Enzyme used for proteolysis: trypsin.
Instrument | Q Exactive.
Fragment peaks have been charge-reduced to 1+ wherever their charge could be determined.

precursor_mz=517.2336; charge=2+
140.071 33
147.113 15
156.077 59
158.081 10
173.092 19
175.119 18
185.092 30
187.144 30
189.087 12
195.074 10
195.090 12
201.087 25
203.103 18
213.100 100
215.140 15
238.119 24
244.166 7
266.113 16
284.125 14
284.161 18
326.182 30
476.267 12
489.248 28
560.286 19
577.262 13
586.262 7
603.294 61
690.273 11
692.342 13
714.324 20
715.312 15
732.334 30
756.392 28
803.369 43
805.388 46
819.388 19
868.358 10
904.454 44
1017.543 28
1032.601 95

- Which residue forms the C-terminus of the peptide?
  Histidine (H)

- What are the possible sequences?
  {"ETAENYLGH": "near certain, 99%"}

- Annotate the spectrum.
  y1 at 156.077, internal-TA at 173.092, y2-18 at 195.090, internal-AE at 201.087, a2 at 203.103, y2 at 213.100, b3-18 at 284.125, y3 at 326.182, y4 at 489.248, y5-17 at 586.262, y5 at 603.294, b6-18 at 690.273, y6-18 at 714.324, y6-17 at 715.312, y6 at 732.334, y7 at 803.369

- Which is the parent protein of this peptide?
  Stress-70 protein, mitochondrial (HSPA9, P38646), residues 176 to 184.

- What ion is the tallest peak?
  m/z 213.100 is y2: the last 2 residues (GH), charge 1+.